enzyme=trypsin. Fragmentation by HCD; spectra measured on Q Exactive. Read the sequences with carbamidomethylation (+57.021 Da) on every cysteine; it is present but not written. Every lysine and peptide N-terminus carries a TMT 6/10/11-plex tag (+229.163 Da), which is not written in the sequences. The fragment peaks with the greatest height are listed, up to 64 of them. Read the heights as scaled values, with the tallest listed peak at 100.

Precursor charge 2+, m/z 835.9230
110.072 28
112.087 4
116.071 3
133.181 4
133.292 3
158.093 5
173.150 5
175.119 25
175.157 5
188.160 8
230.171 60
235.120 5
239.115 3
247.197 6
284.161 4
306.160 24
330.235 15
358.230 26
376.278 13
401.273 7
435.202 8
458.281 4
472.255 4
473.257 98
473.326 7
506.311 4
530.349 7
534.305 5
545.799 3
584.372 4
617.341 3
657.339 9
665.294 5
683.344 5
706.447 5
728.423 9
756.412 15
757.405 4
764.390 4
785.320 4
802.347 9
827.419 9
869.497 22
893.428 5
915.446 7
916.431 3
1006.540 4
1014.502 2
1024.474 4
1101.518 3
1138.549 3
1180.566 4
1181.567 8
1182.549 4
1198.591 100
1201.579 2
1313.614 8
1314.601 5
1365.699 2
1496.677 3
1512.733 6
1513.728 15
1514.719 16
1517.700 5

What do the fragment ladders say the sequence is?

Given a precursor m/z of 835.9230 and a charge of 2+, the neutral mass equals 1669.831 Da.

Here is the y series, read from the C-terminus and starting from water plus a proton (19.018):
y1 175.119: +156.101 = R
y2 306.160: +131.041 = M
y3 435.202: +129.042 = E
y5 665.294: +230.092 = a gap that could be E + T, or M + V
y6 802.347: +137.053 = H
y7 915.446: +113.099 = L/I
y8 1014.502: +99.056 = V
y10 1198.591: +184.089 = a gap that could be P + S
y11 1313.614: +115.023 = D
MH+ minus the last y ion: 357.22 = Q with the terminal +229.16

In the b series, reading runs from the N-terminus and begins at a proton (1.007):
b1 358.230: +357.223 = Q with the terminal +229.16
b2 473.257: +115.027 = D
b4 657.339: +184.082 = a gap that could be P + S
b5 756.412: +99.073 = V
b6 869.497: +113.085 = L/I
b7 1006.540: +137.043 = H

So far the sequence reads QD[184.082]VLH[230.092]EMR, with masses in place of the unread parts. Mass does not tell L from I, so L stands for either.

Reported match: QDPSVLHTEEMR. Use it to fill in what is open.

184.082 = PS (calculated 184.085)
230.092 = TE (calculated 230.090)
Its calculated mass is 1669.830 Da, and the precursor gives 1669.831.

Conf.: 99%
Annotated peaks: 175.119 [y1], 306.160 [y2], 435.202 [y3], 665.294 [y5], 802.347 [y6], 915.446 [y7], 1014.502 [y8], 1198.591 [y10], 1313.614 [y11], 358.230 [b1], 473.257 [b2], 657.339 [b4], 756.412 [b5], 869.497 [b6], 1006.540 [b7], 1365.699 [b10], 683.344 [b10^2], 158.093 [y1-NH3], 785.320 [y6-NH3], 1180.566 [y10-H2O], 1181.567 [y10-NH3], 545.799 [b8-NH3^2], 330.235 [a1], 827.419 [precursor-NH3^2], 239.115 [internal-HT], 284.161 [internal-PSV], 534.305 [internal-PSVLH], 110.072 [immonium H], 112.087 [immonium R-NH3], 230.171 [whole tag]